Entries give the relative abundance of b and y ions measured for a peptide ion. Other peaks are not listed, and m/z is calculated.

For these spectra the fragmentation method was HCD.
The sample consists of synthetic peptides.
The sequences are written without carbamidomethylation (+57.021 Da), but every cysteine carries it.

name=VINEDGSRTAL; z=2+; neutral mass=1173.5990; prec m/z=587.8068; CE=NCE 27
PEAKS
132.102  3 y1; 203.139  2 y2; 213.160  31 b2; 327.203  12 b3; 424.709  1 y8 2+; 456.245  5 b4;
460.288  2 y4; 481.731  16 y9 2+; 486.741  2 b9 2+; 522.259  3 b10 2+; 538.273  7 y10 2+; 547.320  5 y5;
571.272  1 b5; 604.341  14 y6; 719.368  49 y7; 848.411  26 y8; 871.427  1 b8; 962.454  100 y9;
972.474  1 b9; 1043.512  2 b10; 1075.538  6 y10
//

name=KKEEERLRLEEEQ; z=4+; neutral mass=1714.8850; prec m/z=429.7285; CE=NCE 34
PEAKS
129.102  90 b2 2+; 147.076  21 y1; 257.197  5 b2; 357.209  4 b8 3+; 386.240  3 b3; 394.903  5 b9 3+;
400.717  4 b6 2+; 437.917  25 b10 3+; 480.932  53 b11 3+; 515.282  32 b4; 523.946  100 b12 3+; 535.309  3 b8 2+;
536.791  8 y8 2+; 601.312  4 y9 2+; 644.325  8 b5; 656.373  7 b10 2+; 665.833  14 y10 2+; 720.894  25 b11 2+;
785.415  12 b12 2+
//

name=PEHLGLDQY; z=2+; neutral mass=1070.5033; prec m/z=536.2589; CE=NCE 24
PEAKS
182.081  66 y1; 227.103  3 b2; 310.140  31 y2; 324.179  1 b6 2+; 364.162  15 b3; 381.693  42 b7 2+;
423.211  3 y7 2+; 425.167  28 y3; 445.722  100 b8 2+; 477.246  23 b4; 534.267  8 b5; 538.251  2 y4;
595.272  9 y5; 647.351  32 b6; 708.356  4 y6; 762.378  27 b7; 845.415  1 y7; 890.437  23 b8
//